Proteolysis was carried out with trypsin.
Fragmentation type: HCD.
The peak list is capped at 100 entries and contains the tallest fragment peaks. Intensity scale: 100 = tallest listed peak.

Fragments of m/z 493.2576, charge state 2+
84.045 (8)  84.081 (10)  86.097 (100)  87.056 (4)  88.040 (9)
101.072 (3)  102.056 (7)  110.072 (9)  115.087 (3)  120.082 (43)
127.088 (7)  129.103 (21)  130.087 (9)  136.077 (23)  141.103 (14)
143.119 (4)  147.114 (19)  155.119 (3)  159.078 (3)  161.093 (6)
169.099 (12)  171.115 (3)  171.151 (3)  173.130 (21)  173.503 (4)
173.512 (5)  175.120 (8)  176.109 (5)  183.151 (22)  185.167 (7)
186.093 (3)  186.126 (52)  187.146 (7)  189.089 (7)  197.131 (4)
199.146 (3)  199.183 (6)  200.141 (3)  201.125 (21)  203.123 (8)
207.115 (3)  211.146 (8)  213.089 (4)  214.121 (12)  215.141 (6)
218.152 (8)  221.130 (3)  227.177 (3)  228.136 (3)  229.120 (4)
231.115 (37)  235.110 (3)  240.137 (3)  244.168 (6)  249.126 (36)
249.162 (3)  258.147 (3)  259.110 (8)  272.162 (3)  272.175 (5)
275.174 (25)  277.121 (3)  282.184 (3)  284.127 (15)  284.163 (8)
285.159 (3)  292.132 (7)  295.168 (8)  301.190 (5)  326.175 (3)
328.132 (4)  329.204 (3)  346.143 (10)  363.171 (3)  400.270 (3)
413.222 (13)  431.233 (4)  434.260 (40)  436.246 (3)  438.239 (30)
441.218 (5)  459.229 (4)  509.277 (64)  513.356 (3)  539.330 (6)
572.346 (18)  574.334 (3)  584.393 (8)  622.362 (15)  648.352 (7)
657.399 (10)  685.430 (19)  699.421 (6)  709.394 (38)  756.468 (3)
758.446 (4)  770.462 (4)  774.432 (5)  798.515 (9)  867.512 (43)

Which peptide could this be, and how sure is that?
#1 EFSLAYGAK (0.99)

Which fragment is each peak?
84.045 (imm(E-H2O)) | 84.081 (imm(K-NH3)) | 86.097 (imm(L/I)) | 102.056 (a1) | 120.082 (imm(F)) | 129.103 (y1-H2O) | 130.087 (y1-NH3) | 136.077 (imm(Y)) | 147.114 (y1) | 200.141 (y2-H2O) | 201.125 (y2-NH3) | 207.115 (internal-FS-CO) | 218.152 (y2) | 235.110 (internal-FS) | 249.126 (a2) | 258.147 (y3-NH3) | 259.110 (b2-H2O) | 272.162 (internal-SLA) | 275.174 (y3) | 277.121 (b2) | 292.132 (internal-AYG) | 346.143 (b3-H2O) | 363.171 (internal-AYGA) | 438.239 (y4) | 459.229 (b4-H2O) | 509.277 (y5) | 622.362 (y6) | 709.394 (y7)

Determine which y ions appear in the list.
y1, y2, y3, y4, y5, y6 and y7.

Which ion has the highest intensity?
The peak at m/z 86.097 belongs to imm(L/I), i.e. the immonium ion of leucine or isoleucine.

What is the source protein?
Elongation factor 3A (YEF3, P16521), residues 435 to 443; it is shared, with other genes numbering 1.

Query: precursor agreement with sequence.
+9.1 ppm, based on a calculated m/z of 493.2531.